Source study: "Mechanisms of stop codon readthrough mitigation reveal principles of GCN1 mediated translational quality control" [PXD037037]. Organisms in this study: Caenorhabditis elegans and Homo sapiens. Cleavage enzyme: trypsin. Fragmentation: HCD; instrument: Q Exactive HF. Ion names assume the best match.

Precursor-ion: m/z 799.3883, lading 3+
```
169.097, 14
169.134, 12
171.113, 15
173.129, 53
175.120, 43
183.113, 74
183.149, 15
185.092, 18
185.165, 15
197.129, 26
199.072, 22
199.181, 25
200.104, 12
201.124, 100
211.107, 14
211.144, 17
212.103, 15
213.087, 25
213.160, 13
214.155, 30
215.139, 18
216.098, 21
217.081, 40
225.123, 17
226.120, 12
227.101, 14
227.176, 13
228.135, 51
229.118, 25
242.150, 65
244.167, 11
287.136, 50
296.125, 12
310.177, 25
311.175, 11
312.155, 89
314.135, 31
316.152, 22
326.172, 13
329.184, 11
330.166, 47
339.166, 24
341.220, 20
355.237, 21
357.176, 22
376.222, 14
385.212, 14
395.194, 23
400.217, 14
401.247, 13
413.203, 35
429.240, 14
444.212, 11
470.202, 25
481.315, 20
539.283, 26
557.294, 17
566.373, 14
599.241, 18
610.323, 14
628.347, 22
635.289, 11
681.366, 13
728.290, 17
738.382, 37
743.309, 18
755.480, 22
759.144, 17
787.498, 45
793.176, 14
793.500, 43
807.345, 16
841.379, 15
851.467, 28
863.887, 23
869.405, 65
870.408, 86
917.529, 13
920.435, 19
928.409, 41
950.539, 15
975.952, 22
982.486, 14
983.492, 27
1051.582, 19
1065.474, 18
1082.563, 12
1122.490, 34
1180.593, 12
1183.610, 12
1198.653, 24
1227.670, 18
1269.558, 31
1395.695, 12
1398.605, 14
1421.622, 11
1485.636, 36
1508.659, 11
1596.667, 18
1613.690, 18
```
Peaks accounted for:
201.124  b2
312.155  b3-H2O
183.113  b2-H2O
173.129  a2
330.166  b3
928.409  y7
1485.636  y12
1122.490  y9
1269.558  y10
539.283  b5-H2O
310.177  y2
470.202  y3
339.166  internal EVQ-H2O
863.887  y14^2
357.176  internal EVQ
316.152  internal SEV
975.952  y16-NH3^2
355.237  internal QLI
341.220  internal VQL
920.435  y15^2
1613.690  y13
1065.474  y8
599.241  y4
1596.667  y13-NH3
743.309  y12^2
728.290  y5
557.294  b5
807.345  y13^2
841.379  y6
429.240  b4
1398.605  y11
311.175  internal IQS-H2O
329.184  internal IQS
635.289  y10^2
444.212  internal SEVQ
ID: LSEVQLIQSEFGHSLEEC[Carbamidomethyl]YK (prob. 0.99)
Modifications: carbamidomethylation on C18 | Molecular formula: C105H162N26O36S | Precursor mass error: +2.7 ppm | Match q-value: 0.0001 | Protein's organism: Caenorhabditis elegans | Precursor neutral mass: 2395.143 Da | Order not fixed by the main ion series: L1-S2, Y19-K20